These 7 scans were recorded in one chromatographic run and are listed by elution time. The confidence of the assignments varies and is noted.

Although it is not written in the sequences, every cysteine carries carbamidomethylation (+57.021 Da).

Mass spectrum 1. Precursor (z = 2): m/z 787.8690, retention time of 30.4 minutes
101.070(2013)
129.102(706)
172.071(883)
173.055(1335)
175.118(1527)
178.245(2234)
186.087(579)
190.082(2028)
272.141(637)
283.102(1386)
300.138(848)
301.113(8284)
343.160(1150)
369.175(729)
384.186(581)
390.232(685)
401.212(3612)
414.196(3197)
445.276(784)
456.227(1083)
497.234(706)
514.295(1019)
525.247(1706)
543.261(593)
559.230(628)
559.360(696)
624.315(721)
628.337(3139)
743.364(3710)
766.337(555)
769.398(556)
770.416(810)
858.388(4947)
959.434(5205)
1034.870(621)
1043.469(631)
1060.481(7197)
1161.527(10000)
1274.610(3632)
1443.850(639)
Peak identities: 743.364 y6 | 401.212 y3 | 628.337 y5 | 175.118 y1 | 173.055 b2 | 514.295 y4 | 384.186 y3-NH3
Match: DGELTTTNDNLPER
Estimated probability: 90%
Chemical formula: C63H103N19O28
Precursor error: +0.9 ppm

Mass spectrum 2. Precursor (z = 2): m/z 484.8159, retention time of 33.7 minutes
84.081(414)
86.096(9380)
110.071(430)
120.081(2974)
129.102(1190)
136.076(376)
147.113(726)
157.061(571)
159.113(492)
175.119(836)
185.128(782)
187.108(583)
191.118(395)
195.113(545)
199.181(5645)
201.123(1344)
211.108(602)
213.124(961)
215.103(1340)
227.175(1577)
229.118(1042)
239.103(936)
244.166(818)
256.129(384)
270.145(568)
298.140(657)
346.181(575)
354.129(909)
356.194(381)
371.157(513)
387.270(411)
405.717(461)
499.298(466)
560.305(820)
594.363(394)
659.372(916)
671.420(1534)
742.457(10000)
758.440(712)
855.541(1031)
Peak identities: 742.457 y7 | 86.096 Imm-L/I | 199.181 a2 | 227.175 b2 | 671.420 y6 | 855.541 y8 | 175.119 y1 | 185.128 internal-IA | 387.270 y3 | 356.194 internal-IAGN
Match: IIAGNIIVR
Estimated probability: 99%
Chemical formula: C44H81N13O11
Precursor error: -0.6 ppm
Protein: Large ribosomal subunit protein bL27 (rpmA, A0A0H5B463)

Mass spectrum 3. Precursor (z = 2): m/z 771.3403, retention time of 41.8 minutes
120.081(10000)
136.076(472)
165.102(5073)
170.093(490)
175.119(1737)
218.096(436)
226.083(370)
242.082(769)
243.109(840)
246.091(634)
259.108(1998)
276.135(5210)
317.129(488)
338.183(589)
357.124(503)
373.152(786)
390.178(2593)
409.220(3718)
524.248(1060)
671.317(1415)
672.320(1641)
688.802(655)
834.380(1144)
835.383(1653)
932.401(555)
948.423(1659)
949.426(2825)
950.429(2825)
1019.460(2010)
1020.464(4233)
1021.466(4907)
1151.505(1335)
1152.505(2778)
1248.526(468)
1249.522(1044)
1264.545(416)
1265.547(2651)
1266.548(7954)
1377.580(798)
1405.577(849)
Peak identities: no assignments
Match: no confident match
A peptide near this m/z would explain some peaks: FQNMANYFDAYR, charge 2, m/z 770.34; its peaks: 175.119 y1 | 276.135 b2 | 338.183 y2 | 390.178 b3 | 409.220 y3 | 524.248 y4 | 671.317 y5 | 834.380 y6 | 948.423 y7 | 1019.460 y8 | 1264.545 y10

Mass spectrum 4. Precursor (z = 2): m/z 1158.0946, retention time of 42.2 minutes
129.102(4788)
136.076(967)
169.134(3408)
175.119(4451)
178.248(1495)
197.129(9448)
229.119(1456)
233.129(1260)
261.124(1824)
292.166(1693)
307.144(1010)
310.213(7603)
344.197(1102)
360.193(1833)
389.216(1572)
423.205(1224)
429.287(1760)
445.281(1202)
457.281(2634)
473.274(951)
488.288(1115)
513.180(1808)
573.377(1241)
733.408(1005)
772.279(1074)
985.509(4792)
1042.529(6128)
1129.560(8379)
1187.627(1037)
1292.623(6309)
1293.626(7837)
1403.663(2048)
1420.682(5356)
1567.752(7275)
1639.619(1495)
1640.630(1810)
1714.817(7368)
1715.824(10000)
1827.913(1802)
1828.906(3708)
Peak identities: 1715.824 y15 isotope | 197.129 internal-PV | 1129.560 y11 | 1293.626 y12 isotope | 310.213 internal-PVI | 1714.817 y15 | 1567.752 y14 | 1292.623 y12 | 1042.529 y10 | 1420.682 y13 | 985.509 y9 | 175.119 y1 | 1828.906 b16 isotope | 169.134 internal-PV-CO | 457.281 internal-PVIF | 1403.663 y13-NH3 | 360.193 internal-YPV | 261.124 internal-YP | 1827.913 b16 | 292.166 b2 | 389.216 b3 | 233.129 internal-YP-CO | 423.205 internal-FFQ | 488.288 b4 | 136.076 Imm-Y | 473.274 internal-YPVI
Match: KYPVIFFQYSGPGSQQVVDR
Estimated probability: 99%
Chemical formula: C108H159N27O30
Precursor error: +0.0 ppm

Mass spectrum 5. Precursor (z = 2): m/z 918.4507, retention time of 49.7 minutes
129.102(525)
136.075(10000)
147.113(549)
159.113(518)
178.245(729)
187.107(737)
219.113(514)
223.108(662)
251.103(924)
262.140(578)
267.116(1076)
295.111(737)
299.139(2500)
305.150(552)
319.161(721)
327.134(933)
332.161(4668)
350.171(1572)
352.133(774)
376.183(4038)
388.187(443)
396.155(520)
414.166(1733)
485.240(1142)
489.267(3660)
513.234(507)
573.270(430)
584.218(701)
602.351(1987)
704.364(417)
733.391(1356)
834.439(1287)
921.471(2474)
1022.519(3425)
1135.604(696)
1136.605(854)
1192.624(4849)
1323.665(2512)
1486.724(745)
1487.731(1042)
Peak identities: 136.075 Imm-Y | 1192.624 y12 | 332.161 b3-H2O | 376.183 y4 | 489.267 y5 | 1022.519 y10 | 1323.665 y13 | 299.139 internal-YY-CO | 921.471 y9 | 602.351 y6 | 414.166 internal-SYY | 350.171 b3 | 733.391 y7 | 834.439 y8 | 485.240 a4 | 267.116 internal-YM-CO | 1487.731 y14 isotope | 327.134 internal-YY | 251.103 internal-SY | 1136.605 y11 isotope | 352.133 internal-YMG | 1486.724 y14 | 187.107 b2 | 295.111 internal-YM | 319.161 y3 | 1135.604 y11 | 223.108 internal-SY-CO | 262.140 y2 | 147.113 y1 | 129.102 y1-H2O | 396.155 internal-SYY-H2O | 159.113 a2 | 513.234 b4
Match: VSYYMGLTSTMLLGGDK
Estimated probability: 99%
Chemical formula: C81H130N18O26S2
Precursor error: +1.3 ppm

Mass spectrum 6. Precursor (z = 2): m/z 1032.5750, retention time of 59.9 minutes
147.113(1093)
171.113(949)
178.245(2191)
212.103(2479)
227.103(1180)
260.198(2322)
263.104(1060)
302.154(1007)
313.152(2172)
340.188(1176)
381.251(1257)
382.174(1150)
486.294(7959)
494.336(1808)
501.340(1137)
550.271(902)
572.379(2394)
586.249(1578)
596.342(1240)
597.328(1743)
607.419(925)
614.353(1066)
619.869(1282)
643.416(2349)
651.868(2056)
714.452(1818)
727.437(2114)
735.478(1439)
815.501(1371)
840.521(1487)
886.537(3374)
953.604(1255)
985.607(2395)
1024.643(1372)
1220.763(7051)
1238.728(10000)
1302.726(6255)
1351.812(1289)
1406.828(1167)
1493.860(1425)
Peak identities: 1238.728 y12-CH4SO | 1302.726 y12 | 651.868 y12 2+ | 1351.812 y13-CH4SO | 619.869 y12-CH4SO 2+ | 302.154 b3
Match: VMALAYLPPM[+15.9949]IAGVVLAYR
Estimated probability: 60%
Alternatives: something else (40%)

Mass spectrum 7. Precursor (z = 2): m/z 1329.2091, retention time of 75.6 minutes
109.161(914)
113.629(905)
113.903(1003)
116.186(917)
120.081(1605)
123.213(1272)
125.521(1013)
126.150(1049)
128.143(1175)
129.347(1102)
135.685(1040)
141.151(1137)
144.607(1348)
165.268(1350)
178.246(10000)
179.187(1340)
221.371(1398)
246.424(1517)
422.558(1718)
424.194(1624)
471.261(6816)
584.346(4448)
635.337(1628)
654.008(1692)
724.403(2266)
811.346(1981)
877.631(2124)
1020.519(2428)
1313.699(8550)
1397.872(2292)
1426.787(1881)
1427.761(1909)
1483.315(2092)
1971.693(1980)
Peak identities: 1313.699 y12 | 471.261 b4 | 584.346 b5 | 1020.519 y9 | 724.403 b7-H2O | 1426.787 y13 | 120.081 Imm-F
Match: [-17.0265]-QVIFLSADAFGVLPPVSILDSEQTK
Estimated probability: 60%
Alternatives: something else (40%)

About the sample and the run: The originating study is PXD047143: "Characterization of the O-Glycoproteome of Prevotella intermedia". This sample is of Prevotella intermedia ATCC 25611 = DSM 20706 origin. The sample: strain: ATCC 25611. Protease for the digest: trypsin. Source instrument: Orbitrap Fusion Lumos.